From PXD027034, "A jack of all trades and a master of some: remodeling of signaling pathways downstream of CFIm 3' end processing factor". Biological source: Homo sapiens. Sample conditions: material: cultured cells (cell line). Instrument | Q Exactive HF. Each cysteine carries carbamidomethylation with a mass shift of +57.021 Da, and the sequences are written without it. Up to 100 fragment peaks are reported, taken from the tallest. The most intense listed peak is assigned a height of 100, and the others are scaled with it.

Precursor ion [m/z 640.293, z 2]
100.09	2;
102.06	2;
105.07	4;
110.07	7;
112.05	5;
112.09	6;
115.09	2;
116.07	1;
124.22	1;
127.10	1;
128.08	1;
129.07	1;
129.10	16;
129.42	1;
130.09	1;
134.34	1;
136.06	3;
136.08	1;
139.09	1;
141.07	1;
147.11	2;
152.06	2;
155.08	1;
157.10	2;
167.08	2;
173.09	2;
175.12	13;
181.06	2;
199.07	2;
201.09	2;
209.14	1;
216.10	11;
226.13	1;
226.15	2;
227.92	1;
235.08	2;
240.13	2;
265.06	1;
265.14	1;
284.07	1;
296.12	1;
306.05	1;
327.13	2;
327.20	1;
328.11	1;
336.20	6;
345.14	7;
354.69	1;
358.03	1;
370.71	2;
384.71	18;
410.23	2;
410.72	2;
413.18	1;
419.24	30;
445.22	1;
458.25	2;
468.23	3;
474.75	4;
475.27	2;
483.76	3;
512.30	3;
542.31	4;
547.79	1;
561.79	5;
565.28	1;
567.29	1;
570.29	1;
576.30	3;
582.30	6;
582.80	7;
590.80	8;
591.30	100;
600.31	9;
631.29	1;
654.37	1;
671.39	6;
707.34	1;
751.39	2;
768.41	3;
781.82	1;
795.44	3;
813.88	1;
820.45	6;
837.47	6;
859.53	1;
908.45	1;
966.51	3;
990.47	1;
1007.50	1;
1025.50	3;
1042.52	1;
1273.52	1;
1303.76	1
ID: SQEPS[Phospho]PVGSRR
Chance of being right: 0.99
Runners-up: none
Chemical formula: C48H83N18O21P
Calculated mass: 1278.5718 Da
Explained intensity: 58%
Protein: Protein Aster-A (GRAMD1A, Q96CP6)
Organism: Homo sapiens
What each peak is: 591.30 (precursor-H3PO4++) | 419.24 (y8-H3PO4++) | 129.10 (int(VG-CO)) | 175.12 (y1) | 216.10 (b2) | 345.14 (b3) | 671.39 (y6) | 112.09 (imm(R-NH3)) | 837.47 (y8-H3PO4) | 336.20 (y6++) | 468.23 (y8++) | 483.76 (y9-H3PO4++) | 966.51 (y9-H3PO4) | 102.06 (imm(E)) | 199.07 (b2-NH3) | 475.27 (y4) | 370.71 (y7-H3PO4++) | 458.25 (y4-NH3) | 157.10 (int(VG)) | 327.13 (b3-H2O) | 631.29 (precursor-H2O++) | 327.20 (y6-H2O++) | 1007.50 (b10-H3PO4) | 654.37 (y6-NH3) | 265.06 (int(PS[Phospho])) | 707.34 (b7-H3PO4) | 328.11 (b3-NH3) | 547.79 (y10-H3PO4++)